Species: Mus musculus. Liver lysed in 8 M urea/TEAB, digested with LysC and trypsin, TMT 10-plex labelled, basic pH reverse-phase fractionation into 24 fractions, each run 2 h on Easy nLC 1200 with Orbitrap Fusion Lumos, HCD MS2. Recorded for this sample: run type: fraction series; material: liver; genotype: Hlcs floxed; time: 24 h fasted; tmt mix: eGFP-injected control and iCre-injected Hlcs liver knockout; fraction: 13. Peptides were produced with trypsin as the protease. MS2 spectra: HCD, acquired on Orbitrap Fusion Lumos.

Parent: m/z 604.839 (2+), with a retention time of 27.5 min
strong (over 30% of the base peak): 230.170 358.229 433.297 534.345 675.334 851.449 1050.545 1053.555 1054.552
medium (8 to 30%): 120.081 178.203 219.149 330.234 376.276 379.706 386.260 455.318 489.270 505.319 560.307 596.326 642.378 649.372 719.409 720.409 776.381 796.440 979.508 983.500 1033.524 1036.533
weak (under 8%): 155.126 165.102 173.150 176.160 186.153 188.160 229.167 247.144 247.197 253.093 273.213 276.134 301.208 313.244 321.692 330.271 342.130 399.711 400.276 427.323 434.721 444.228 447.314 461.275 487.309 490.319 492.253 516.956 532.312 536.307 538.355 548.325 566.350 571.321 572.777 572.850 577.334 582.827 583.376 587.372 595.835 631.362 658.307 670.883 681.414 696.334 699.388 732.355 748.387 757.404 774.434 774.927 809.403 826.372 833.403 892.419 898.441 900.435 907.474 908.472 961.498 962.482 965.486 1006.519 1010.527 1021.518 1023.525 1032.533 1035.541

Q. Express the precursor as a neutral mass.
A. 1207.663 Da, the result of (m/z minus 1.00728) times 2.

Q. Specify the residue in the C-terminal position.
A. Lysine, written K.

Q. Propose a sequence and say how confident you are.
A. [TMT6plex]-QMADTGK[TMT6plex]
Reliability: 99%
Other possibilities: none close

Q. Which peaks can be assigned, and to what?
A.
- 376.276: y1
- 433.297: y2
- 534.345: y3
- 649.372: y4
- 720.409: y5
- 851.449: y6
- 358.229: b1
- 489.270: b2
- 560.307: b3
- 675.334: b4
- 776.381: b5
- 833.403: b6
- 631.362: y4-H2O
- 658.307: b4-NH3
- 330.234: a1
- 461.275: a2
- 532.312: a3
- 748.387: a5
- 595.835: prec-H2O²⁺
- 596.326: prec-NH3²⁺
- 230.170: cleaved tag